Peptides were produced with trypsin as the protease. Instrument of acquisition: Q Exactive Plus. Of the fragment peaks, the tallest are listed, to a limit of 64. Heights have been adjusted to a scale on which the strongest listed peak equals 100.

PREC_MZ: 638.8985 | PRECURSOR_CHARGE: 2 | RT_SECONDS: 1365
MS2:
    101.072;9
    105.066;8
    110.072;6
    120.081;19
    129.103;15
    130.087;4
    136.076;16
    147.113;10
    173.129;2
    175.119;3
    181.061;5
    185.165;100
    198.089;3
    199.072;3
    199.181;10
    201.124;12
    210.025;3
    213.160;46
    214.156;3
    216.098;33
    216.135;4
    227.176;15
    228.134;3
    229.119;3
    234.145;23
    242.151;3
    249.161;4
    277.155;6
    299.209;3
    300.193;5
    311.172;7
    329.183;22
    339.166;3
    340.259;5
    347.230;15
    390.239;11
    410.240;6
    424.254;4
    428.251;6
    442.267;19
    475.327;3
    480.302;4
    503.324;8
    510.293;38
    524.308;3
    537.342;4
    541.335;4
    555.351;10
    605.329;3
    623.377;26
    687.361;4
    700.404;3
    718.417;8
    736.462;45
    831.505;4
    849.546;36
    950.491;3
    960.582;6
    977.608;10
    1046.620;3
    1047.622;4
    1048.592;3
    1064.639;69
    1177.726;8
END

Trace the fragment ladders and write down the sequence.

The 2+ precursor ion, m/z 638.8985, has neutral mass 1275.782 Da.

y ladder, read from the C-terminal end, beginning with water plus a proton (19.018):
y1 147.113: +128.095 = K
y2 234.145: +87.032 = S
y3 347.230: +113.085 = L/I
y4 510.293: +163.063 = Y
y5 623.377: +113.084 = L/I
y6 736.462: +113.085 = L/I
y7 849.546: +113.084 = L/I
y8 977.608: +128.062 = Q
y9 1064.639: +87.031 = S
y10 1177.726: +113.087 = L/I
Beyond the last y ion, up to the whole peptide (MH+): 99.06 = V

b series, reading in from the N-terminus, initial value a proton (1.007):
b2 213.160: +212.153 = a gap consistent with L/I + V
b3 300.193: +87.033 = S
b4 428.251: +128.058 = Q
b5 541.335: +113.084 = L/I

VLSQILIYLSK, calculated mass 1275.780 Da, is the peptide that was matched. The masses do not tell L from I, so that choice is not read from the ladders.

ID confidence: almost certain
Ions assigned:
m/z 147.113: y1
m/z 234.145: y2
m/z 347.230: y3
m/z 510.293: y4
m/z 623.377: y5
m/z 736.462: y6
m/z 849.546: y7
m/z 977.608: y8
m/z 1064.639: y9
m/z 1177.726: y10
m/z 213.160: b2
m/z 300.193: b3
m/z 428.251: b4
m/z 541.335: b5
m/z 129.103: y1-18
m/z 130.087: y1-17
m/z 216.135: y2-18
m/z 960.582: y8-17
m/z 480.302: y8-18^2
m/z 1046.620: y9-18
m/z 410.240: b4-18
m/z 524.308: b5-17
m/z 185.165: a2
m/z 173.129: internal LS-28
m/z 198.089: internal SQ-18
m/z 199.181: internal IL-28
m/z 201.124: internal LS
m/z 214.156: internal QI-28
m/z 216.098: internal SQ
m/z 227.176: internal IL
m/z 242.151: internal QI
m/z 249.161: internal IY-28
m/z 277.155: internal IY
m/z 311.172: internal LSQ-18
m/z 329.183: internal LSQ
m/z 340.259: internal ILI
m/z 390.239: internal LIY
m/z 442.267: internal LSQI
m/z 503.324: internal ILIY
m/z 101.072: Imm-Q
m/z 136.076: Imm-Y